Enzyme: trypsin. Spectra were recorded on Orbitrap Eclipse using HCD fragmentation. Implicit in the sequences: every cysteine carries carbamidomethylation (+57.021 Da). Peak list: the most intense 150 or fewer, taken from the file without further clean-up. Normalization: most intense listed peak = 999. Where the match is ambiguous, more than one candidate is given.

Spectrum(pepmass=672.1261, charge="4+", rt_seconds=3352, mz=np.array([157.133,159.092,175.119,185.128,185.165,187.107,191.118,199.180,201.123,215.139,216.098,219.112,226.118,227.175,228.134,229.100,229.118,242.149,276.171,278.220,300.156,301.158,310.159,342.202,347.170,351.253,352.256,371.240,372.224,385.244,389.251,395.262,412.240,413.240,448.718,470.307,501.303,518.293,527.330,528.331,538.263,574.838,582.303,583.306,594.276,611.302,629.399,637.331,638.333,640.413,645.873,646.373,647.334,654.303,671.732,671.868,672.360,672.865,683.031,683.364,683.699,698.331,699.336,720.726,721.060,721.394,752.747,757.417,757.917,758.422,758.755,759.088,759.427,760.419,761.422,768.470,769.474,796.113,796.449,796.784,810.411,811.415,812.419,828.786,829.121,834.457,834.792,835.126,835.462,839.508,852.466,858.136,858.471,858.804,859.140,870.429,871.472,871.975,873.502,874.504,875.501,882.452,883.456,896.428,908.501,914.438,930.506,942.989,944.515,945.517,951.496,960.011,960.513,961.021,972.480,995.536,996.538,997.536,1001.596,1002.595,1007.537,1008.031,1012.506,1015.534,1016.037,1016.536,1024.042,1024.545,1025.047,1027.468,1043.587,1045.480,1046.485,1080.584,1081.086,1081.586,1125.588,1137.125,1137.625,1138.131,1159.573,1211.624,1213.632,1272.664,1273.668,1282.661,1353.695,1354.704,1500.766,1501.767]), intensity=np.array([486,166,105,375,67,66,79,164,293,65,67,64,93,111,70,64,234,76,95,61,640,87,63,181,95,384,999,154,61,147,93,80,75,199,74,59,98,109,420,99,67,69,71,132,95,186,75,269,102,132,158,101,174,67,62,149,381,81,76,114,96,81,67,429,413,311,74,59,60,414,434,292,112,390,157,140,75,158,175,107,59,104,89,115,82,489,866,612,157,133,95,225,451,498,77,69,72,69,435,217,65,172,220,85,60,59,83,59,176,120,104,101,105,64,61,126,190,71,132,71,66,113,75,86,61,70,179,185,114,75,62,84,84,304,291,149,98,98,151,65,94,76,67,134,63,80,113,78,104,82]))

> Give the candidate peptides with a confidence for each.
LADLLLQEERVDAAFKILEENKK
Match probability: 0.99

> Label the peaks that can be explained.
a2 (157.133), b2 (185.128), b3 (300.156), b3 isotope (301.158), int(DLL) (342.202), y3-H2O (371.240), y3-NH3 (372.224), a4 (385.244), y3 (389.251), b4 (413.240), y8++ (501.303), y4 (518.293), y9++ (574.838), y11++ (645.873), y11++ isotope (646.373), y5 (647.334), y17+++ (683.031), y17+++ isotope (683.364), y17+++ 2nd isotope (683.699), y18+++ (720.726), y18+++ isotope (721.060), y18+++ 2nd isotope (721.394), y19+++ (758.422), y19+++ isotope (758.755), y19+++ 2nd isotope (759.088), y19+++ 3rd isotope (759.427), y6 (760.419), y6 isotope (761.422), y20+++ (796.113), y20+++ isotope (796.449), y20+++ 2nd isotope (796.784), y21+++ (834.457), y21+++ isotope (834.792), y21+++ 2nd isotope (835.126), y21+++ 3rd isotope (835.462), y22+++ (858.136), y22+++ isotope (858.471), y22+++ 2nd isotope (858.804), y22+++ 3rd isotope (859.140), y7 (873.502), y7 isotope (874.504), y7 2nd isotope (875.501), y16-NH3++ (951.496), y16++ (960.011), y16++ isotope (960.513), y16++ 2nd isotope (961.021), y8 (1001.596), y8 isotope (1002.595), b9-H2O (1007.537), y17-NH3++ (1015.534), y17-NH3++ isotope (1016.037), y17-NH3++ 2nd isotope (1016.536), y17++ (1024.042), y17++ isotope (1024.545), y17++ 2nd isotope (1025.047), y18++ (1080.584), y18++ isotope (1081.086), y18++ 2nd isotope (1081.586), y19++ (1137.125), y19++ isotope (1137.625), y19++ 2nd isotope (1138.131)

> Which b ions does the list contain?
b2, b3 and b4.

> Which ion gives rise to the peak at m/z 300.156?
The ion b3 gives the peak at m/z 300.156; it corresponds to the first 3 residues (LAD), charge 1+.

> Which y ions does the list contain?
y3, y4, y5, y6, y7, y8, y9, y11, y16, y17, y18, y19, y20, y21 and y22.

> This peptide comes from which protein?
Leucine-rich PPR motif-containing protein, mitochondrial (bsf, Q9VJ86), residues 753 to 775.